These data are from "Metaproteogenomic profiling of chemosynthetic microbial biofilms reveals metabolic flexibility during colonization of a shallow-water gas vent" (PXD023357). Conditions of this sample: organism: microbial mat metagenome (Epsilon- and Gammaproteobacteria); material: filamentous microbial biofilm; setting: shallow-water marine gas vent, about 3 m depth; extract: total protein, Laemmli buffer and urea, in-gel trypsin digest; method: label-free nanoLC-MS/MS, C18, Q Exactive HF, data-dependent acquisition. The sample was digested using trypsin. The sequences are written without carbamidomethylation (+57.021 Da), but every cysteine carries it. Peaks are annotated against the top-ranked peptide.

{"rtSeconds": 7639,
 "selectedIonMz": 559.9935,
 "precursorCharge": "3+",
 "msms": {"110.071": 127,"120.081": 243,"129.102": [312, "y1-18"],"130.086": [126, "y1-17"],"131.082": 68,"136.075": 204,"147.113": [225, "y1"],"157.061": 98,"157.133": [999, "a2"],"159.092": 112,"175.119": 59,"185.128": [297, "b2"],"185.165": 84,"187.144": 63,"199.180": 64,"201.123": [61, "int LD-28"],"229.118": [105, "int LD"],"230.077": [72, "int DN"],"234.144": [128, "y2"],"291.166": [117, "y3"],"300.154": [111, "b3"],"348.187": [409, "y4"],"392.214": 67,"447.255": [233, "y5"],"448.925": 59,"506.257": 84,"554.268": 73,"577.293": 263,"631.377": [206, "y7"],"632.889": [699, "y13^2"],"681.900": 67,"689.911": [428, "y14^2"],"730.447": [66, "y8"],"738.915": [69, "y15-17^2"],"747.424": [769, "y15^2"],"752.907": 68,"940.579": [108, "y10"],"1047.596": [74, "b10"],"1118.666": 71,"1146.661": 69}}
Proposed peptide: ALDNPARPLVALVGGSK
Estimated confidence: 0.99
Mods: none
Monoisotopic mass: 1676.9574 Da
Precursor mass error: +0.8 ppm
Bond coverage: 11 of 16
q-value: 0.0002
Precursor neutral mass: 1676.959 Da